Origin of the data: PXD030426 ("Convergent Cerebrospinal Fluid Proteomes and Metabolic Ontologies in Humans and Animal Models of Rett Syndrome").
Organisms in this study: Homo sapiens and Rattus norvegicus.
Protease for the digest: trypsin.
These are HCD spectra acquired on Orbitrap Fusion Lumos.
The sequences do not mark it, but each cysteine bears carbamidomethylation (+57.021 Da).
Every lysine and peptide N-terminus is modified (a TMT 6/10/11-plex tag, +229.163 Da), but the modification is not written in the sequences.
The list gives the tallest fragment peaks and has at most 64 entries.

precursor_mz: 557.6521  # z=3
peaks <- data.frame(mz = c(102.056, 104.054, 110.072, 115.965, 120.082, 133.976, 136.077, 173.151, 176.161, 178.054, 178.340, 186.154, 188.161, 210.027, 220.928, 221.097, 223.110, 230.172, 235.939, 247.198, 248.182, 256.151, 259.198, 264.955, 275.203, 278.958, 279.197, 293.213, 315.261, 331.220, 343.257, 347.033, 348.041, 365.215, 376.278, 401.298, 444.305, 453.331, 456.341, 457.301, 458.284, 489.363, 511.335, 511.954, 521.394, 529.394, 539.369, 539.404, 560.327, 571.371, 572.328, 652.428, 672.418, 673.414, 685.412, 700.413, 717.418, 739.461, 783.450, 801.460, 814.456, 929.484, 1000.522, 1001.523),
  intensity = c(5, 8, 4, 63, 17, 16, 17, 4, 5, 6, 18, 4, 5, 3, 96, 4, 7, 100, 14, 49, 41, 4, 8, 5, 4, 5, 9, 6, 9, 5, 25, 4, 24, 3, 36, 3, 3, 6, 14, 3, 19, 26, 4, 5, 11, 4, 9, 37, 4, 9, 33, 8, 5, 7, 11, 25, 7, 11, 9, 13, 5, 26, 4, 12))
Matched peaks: y1 376.278, y2 489.363, y3 652.428, y4 739.461, b1 343.257, b2 458.284, b3 571.371, b4 700.413, b5 801.460, b5-H2O 783.450, b7-H2O 1001.523, a1 315.261, a4 672.418, E immonium 102.056, M immonium 104.054, Y immonium 136.077, intact tag 230.172
Best candidate: IDLETMSYIK (prob. 0.99)
Modified residues: only the fixed ones
Chemical formula: C70[13C]8H129N13[15N]2O22S
Calculated monoisotopic mass: 1669.9366 Da
Precursor mass error: -1.3 ppm
Bond coverage: 9 of 9
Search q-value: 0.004
Observed mass: 1669.934 Da
Order taken from the database: none